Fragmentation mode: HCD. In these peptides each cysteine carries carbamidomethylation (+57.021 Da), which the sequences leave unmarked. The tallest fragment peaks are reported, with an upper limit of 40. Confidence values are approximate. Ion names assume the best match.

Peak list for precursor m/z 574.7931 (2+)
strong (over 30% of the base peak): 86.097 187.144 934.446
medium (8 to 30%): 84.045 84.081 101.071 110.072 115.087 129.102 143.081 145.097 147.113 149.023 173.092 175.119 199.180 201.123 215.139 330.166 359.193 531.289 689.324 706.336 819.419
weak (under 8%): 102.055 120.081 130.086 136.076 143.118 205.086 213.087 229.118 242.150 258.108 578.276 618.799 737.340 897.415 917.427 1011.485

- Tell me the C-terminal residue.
  Lysine, K.

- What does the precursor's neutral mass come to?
  1147.572 Da, the result of (m/z minus 1.00728) times 2.

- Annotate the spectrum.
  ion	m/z
y1+ +K	147.11
y5+	578.28
y6+ +Q	706.34
y7+ +L	819.42
y8+ +D	934.45
b2+ +TL	215.14
b3+ +D	330.17
y1-H2O+	129.10
y1-NH3+	130.09
y3-H2O+	359.19
y8-NH3+	917.43
a2+	187.14
internal LD-CO	201.12
internal LD	229.12
internal LQ	242.15
imm(E-H2O)	84.05
imm(K-NH3)	84.08
imm(L/I)	86.10
imm(Q)	101.07
imm(E)	102.06

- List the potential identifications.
    TLDLQNSTEK, firm, 99%

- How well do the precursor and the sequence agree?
  Expected m/z 574.7933; deviation -0.4 ppm.

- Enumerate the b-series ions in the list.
  b2 and b3.

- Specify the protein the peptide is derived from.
  Huntingtin (HTT, P42858), residues 1253 to 1262.

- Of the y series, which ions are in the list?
  y1, y5, y6, y7 and y8.